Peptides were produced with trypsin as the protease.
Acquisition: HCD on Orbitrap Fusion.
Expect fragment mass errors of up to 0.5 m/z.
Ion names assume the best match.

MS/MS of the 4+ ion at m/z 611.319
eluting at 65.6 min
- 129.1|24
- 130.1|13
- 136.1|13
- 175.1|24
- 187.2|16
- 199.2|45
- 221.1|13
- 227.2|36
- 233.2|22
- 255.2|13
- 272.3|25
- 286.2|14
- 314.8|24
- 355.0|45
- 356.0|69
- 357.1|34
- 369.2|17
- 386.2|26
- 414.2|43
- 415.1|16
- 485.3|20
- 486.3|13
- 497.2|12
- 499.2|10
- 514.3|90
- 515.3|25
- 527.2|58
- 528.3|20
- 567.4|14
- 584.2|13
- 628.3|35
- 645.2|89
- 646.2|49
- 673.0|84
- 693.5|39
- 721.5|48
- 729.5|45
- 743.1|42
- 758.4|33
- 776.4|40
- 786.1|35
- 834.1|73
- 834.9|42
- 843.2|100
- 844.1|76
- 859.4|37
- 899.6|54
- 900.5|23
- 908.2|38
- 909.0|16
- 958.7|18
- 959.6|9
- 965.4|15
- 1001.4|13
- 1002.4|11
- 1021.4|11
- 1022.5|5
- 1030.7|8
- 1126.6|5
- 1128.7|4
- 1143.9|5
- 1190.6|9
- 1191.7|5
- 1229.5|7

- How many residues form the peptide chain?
  Residue count: 21.

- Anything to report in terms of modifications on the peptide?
  Negative.

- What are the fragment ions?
  175.1 = y(1) +R; 272.3 = y(2) +P; 386.2 = y(3) +N; 514.3 = y(4) +Q; 645.2 = y(5) +M; 758.4 = y(6) +I; 859.4 = y(7) +T; 721.5 = y(12)++; 786.1 = y(13)++ +E; 908.2 = y(15)++ +ED; 958.7 = y(16)++ +T; 1143.9 = y(20)++; 414.2 = b(4); 527.2 = b(5) +L; 628.3 = b(6) +T; 314.8 = b(6)++; 1001.4 = b(9) +EDE; 1229.5 = b(11) +VE; 693.5 = b(12)++ +R; 743.1 = b(13)++ +V; 899.6 = b(16)++ +VTI; 965.4 = b(17)++ +M; 369.2 = y(3)-NH3; 497.2 = y(4)-NH3; 834.1 = b(15)-H2O++; 129.1 = a(1); 499.2 = a(5); 255.2 = y(2)-NH3 or b(5)-H2O++; 843.2 = b(15)++ or y(14)++; 415.1 = b(4) isotope; 515.3 = y(4) isotope; 528.3 = b(5) isotope; 646.2 = y(5) isotope

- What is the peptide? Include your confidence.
  RAGELTEDEVERVVTIMQNPR (high)

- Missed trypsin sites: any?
  After R1 and R12; 2 in total.

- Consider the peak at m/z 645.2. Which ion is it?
  It is y(5) at m/z 645.2: the last 5 residues (MQNPR), charge 1+.

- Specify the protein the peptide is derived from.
  Small ribosomal subunit protein uS13 (rps18.L, Q6NTT2), residues 55 to 75.